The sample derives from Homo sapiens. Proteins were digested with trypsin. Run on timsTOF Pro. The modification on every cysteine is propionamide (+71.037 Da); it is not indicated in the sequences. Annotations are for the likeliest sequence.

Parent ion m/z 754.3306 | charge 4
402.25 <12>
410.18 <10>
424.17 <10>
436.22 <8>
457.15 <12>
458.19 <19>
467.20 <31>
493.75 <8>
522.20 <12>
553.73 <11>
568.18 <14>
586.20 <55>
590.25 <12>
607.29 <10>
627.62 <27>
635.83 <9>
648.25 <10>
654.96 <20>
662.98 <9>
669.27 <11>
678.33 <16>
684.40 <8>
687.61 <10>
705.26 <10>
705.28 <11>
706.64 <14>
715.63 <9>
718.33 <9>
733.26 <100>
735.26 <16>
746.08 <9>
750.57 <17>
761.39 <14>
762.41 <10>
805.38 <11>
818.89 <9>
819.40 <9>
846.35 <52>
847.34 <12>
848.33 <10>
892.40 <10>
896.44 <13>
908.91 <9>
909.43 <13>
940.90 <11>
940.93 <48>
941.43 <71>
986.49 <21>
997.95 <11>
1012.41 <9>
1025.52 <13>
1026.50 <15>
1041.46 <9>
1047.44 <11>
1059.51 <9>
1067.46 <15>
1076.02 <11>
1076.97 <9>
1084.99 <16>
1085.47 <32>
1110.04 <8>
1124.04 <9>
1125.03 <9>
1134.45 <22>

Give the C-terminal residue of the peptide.
Arginine [R].

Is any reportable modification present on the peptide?
Modified: yes (oxidation on M3 and oxidation on M22).

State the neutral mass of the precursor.
The m/z less the proton mass (1.00728), all multiplied by 4, is 3013.293 Da.

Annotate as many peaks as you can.
y3 = 402.25, y5 = 678.33, y8 = 1025.52, y13++ = 805.38, y14++ = 892.40, y15++ = 940.93, y15+++ = 627.62, y16++ = 997.95, y17++ = 1041.46, y18++ = 1084.99, b4 = 457.15, b5 = 586.20, b6 = 733.26, b7 = 846.35, b8++ = 467.20, b10 = 1134.45, b5-H2O = 568.18, b6-CH4SO = 669.27, b8-H2O++ = 458.19, int(PCNFD) = 648.25, y15++ isotope = 941.43

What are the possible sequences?
HGM[Oxidation]DEFISSNPCNFDHASLFEM[Oxidation]VQR
Probability: 99%